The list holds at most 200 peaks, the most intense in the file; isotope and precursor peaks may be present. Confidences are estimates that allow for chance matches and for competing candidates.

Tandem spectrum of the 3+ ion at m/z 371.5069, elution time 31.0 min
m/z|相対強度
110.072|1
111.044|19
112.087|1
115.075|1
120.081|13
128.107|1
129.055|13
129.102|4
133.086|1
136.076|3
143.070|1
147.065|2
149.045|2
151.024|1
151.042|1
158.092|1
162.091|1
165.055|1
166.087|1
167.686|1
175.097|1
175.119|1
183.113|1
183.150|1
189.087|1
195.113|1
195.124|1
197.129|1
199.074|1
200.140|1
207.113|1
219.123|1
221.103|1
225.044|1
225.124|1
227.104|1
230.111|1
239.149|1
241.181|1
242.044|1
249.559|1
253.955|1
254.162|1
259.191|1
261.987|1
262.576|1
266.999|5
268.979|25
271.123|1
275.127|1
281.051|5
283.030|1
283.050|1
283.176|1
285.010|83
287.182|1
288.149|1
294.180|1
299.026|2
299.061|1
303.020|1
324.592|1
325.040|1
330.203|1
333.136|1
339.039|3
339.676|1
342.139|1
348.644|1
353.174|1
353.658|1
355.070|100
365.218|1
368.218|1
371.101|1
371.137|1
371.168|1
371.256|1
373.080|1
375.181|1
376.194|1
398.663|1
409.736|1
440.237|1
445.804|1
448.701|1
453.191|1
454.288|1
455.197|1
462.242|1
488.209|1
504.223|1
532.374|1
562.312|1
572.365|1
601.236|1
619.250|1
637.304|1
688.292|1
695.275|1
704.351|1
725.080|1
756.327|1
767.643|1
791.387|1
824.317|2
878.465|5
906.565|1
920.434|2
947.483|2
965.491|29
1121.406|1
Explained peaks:
- 120.081: immonium F
- 619.250: b5
- 183.113: y3++
- 294.180: y2
- 504.223: b4
- 365.218: y3
- 271.123: b2-NH3
- 288.149: b2
- 112.087: immonium R-NH3
- 375.181: b3
- 601.236: b5-H2O
- 166.087: y1
Matches:
#1 MRSEDEAKF, probability 0.60
Precursor neutral mass: 1111.499 Da

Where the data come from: The analysed material came from Homo sapiens. Experimental condition: material: primary tumor tissue (colon); clinical group: colorectal adenocarcinoma; extract: HLA class I peptides (W6/32 immunoprecipitation). These are peptides measured without any protease digest. Mass spectrometer: Orbitrap Ascend.